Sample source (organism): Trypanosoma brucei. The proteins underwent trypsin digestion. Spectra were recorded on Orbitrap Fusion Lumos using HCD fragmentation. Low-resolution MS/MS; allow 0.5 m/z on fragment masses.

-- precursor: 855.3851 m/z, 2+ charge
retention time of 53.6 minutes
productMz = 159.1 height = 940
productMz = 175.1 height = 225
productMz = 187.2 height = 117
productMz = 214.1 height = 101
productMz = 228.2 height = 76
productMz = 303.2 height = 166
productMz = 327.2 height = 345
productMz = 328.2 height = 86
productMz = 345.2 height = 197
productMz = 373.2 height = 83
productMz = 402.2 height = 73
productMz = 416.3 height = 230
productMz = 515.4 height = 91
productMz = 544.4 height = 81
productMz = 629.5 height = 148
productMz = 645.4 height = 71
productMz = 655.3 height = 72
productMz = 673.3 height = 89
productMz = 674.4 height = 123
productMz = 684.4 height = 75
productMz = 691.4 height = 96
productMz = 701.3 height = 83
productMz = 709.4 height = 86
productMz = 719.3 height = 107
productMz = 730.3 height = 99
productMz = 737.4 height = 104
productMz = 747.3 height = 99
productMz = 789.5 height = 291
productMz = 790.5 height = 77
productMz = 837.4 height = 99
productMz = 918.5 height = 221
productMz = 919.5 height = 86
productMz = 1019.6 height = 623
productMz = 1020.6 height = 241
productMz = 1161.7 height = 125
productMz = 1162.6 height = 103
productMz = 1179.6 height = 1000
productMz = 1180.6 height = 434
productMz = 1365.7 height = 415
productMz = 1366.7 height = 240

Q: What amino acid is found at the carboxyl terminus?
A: The residue is arginine (R).

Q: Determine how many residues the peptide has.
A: Length: 13 residues.

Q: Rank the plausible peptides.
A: GTWWC(+57.02)TEC(+57.02)NVLQR [very strong]

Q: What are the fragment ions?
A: [(175.1, "y1"), (303.2, "y2"), (327.2, "b3-18"), (345.2, "b3"), (416.3, "y3"), (515.4, "y4"), (629.5, "y5"), (673.3, "b5-18"), (691.4, "b5"), (789.5, "y6"), (790.5, "y6 isotope"), (918.5, "y7"), (919.5, "y7 isotope"), (1019.6, "y8"), (1020.6, "y8 isotope"), (1161.7, "y9-18"), (1179.6, "y9"), (1180.6, "y9 isotope"), (1365.7, "y10"), (1366.7, "y10 isotope")]

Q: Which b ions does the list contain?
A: b3 and b5.

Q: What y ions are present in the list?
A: y1, y2, y3, y4, y5, y6, y7, y8, y9 and y10.

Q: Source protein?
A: RanBP2-type domain-containing protein (Tb10.70.1120, Q38B22), residues 433 to 445.

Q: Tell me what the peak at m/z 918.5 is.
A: What appears at m/z 918.5 is y7, namely the last 7 residues (ECNVLQR), charge 1+.